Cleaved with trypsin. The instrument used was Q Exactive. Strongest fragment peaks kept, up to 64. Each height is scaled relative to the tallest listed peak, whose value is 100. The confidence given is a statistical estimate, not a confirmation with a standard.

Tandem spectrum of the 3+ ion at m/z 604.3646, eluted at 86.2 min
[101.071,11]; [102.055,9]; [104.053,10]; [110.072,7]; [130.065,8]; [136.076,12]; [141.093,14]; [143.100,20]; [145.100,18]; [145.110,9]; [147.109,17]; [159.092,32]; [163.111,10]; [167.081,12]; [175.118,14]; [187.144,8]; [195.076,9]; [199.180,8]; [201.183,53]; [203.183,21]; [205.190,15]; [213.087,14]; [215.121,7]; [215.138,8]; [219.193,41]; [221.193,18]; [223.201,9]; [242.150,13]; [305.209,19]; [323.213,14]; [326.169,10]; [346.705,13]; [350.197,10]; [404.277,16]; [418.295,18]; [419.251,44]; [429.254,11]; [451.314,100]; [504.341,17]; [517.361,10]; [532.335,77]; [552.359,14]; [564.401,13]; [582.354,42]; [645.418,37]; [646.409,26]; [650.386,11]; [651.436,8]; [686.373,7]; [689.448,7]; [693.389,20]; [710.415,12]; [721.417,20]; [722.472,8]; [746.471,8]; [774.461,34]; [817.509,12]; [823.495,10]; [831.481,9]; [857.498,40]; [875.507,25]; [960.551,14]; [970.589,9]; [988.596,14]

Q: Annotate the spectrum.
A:
- 451.314: y1
- 582.354: y2
- 710.415: y3
- 823.495: y4
- 419.251: b1
- 532.335: b2
- 645.418: b3
- 774.461: b4
- 875.507: b5
- 988.596: b6
- 693.389: y3-NH3
- 857.498: b5-H2O
- 504.341: a2
- 187.144: internal TL-CO
- 215.138: internal TL
- 242.150: internal LQ
- 101.071: imm(Q)
- 102.055: imm(E)
- 104.053: imm(M)
- 305.209: tag ion

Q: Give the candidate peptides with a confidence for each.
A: (+304.21)-NILETLLQMK(+304.21) (near certain, 99%)